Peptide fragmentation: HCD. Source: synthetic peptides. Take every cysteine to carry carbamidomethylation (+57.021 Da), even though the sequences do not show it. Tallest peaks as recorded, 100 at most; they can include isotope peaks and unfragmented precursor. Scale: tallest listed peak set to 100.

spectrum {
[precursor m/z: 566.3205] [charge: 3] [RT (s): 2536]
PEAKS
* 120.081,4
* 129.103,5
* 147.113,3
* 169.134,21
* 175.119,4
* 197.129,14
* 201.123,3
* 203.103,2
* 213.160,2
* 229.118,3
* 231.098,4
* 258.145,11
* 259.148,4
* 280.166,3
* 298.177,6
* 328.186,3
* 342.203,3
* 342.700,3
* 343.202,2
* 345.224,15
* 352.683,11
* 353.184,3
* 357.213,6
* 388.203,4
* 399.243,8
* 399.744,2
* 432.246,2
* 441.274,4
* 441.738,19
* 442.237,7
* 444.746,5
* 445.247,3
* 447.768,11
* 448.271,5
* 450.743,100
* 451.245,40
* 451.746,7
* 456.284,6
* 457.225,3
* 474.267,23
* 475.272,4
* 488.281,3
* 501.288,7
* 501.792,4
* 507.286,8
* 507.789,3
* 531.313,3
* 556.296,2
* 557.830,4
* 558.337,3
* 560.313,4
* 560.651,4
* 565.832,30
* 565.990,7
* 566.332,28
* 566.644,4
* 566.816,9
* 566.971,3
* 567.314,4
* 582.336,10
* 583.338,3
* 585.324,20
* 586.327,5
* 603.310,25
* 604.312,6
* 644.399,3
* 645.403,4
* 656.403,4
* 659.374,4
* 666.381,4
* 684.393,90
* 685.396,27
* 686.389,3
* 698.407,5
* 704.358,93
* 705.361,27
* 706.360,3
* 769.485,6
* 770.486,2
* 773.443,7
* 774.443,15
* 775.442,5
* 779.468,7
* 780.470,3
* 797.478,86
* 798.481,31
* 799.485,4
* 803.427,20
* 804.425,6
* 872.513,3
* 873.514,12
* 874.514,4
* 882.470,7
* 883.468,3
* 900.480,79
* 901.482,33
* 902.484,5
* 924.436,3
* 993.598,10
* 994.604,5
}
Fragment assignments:
ion	m/z
y_8²⁺	450.743
y_6	704.358
b_6	684.393
b_7	797.478
y_8	900.480
y_8²⁺ 13C	451.245
y_8 13C	901.482
b_7 13C	798.481
b_6 13C	685.396
y_6 13C	705.361
y_5	603.310
y_4	474.267
internal-PV-CO	169.134
b_5	585.324
y_7	803.427
y_8-H2O²⁺	441.738
y_3	345.224
internal-PV	197.129
b_8²⁺	447.768
y_6²⁺	352.683
b_9	993.598
b_7²⁺	399.243
y_9²⁺	507.286
y_8-H2O	882.470
y_8²⁺ 13C2	451.746
b_7-H2O	779.468
y_8-H2O²⁺ 13C	442.237
y_7 13C	804.425
b_3	357.213
internal-PVT	298.177
b_4	456.284
a_7	769.485
y_5 13C	604.312
b_9 13C	994.604
b_5 13C	586.327
b_8²⁺ 13C	448.271
y_8 13C2	902.484
b_7 13C2	799.485
y_1	175.119
precursor-H2O³⁺ 13C	560.651
y_4 13C	475.272
a_6	656.403
internal-TE	231.098
precursor-H2O³⁺	560.313
b_6-H2O	666.381
internal-LVEV	441.274
internal-PVT-H2O	280.166
b_6²⁺	342.700
y_8-H2O 13C	883.468
internal-LVE	342.203
internal-DLV	328.186
b_7-H2O 13C	780.470
internal-DL	229.118
internal-VT	201.123
y_9²⁺ 13C	507.789
y_6²⁺ 13C	353.184
y_6 13C2	706.360
internal-TE-CO	203.103
a_7 13C	770.486
b_6²⁺ 13C	343.202
internal-LV	213.160
b_7²⁺ 13C	399.744
Best candidate: KDLVEVLPVTEEGLR
Match confidence: 0.99
Molecular formula: C75H129N19O25
Order not shown by the fragments: K1-L3, G13-L14